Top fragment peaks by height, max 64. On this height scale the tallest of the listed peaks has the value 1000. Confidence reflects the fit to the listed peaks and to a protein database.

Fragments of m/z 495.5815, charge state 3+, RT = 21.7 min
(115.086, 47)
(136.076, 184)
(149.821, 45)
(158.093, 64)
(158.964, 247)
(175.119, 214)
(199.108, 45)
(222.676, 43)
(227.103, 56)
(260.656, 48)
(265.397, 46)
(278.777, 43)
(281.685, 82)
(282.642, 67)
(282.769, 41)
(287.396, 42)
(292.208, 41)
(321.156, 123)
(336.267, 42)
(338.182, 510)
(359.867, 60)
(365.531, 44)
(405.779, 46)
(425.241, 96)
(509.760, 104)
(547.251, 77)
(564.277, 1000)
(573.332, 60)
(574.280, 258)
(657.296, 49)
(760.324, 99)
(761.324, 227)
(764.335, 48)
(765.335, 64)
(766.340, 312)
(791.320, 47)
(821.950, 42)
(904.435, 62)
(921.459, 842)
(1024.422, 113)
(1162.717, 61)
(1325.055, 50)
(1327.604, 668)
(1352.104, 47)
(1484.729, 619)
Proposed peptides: {"(+304.21)-REESDPEYR": "99%"}
Mods: a TMTpro tag on the N-terminus | Elemental formula: C56[13C]7H98N16[15N]2O23 | Calculated mass: 1483.7228 Da | Explained intensity: 66% | From protein: WD repeat-containing protein 7 (Wdr7, Q9ERH3) | Location: 773-781 | Taxon: Rattus norvegicus | Observed mass: 1483.723 Da | Order taken from the database: S4-D5
Fragment matches:
(115.086, 47) "none"
(136.076, 184) "imm. Y"
(149.821, 45) "none"
(158.093, 64) "y1-NH3"
(158.964, 247) "none"
(175.119, 214) "y1"
(199.108, 45) "int(PE-CO)"
(222.676, 43) "none"
(227.103, 56) "int(PE)"
(260.656, 48) "none"
(265.397, 46) "none"
(278.777, 43) "none"
(281.685, 82) "none"
(282.642, 67) "y4^2"
(282.769, 41) "none"
(287.396, 42) "none"
(292.208, 41) "none"
(321.156, 123) "y2-NH3"
(336.267, 42) "none"
(338.182, 510) "y2"
(359.867, 60) "none"
(365.531, 44) "none"
(405.779, 46) "none"
(425.241, 96) "none"
(509.760, 104) "b6^2"
(547.251, 77) "y4-NH3"
(564.277, 1000) "y4"
(573.332, 60) "b2-NH3"
(574.280, 258) "b7^2"
(657.296, 49) "none"
(760.324, 99) "none"
(761.324, 227) "none"
(764.335, 48) "none"
(765.335, 64) "none"
(766.340, 312) "y6"
(791.320, 47) "none"
(821.950, 42) "none"
(904.435, 62) "b5-NH3"
(921.459, 842) "b5"
(1024.422, 113) "y8"
(1162.717, 61) "none"
(1325.055, 50) "none"
(1327.604, 668) "none"
(1352.104, 47) "none"
(1484.729, 619) "parent"

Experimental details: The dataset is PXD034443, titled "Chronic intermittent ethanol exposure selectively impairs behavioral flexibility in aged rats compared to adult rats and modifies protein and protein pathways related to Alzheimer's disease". Source organism: Rattus norvegicus. Experimental condition: material: hippocampus; time: young adult (8 weeks old at start); tmt mix: ethanol gavage and water gavage rats; fraction: 24. Protease: trypsin. Acquisition was done on Q Exactive HF.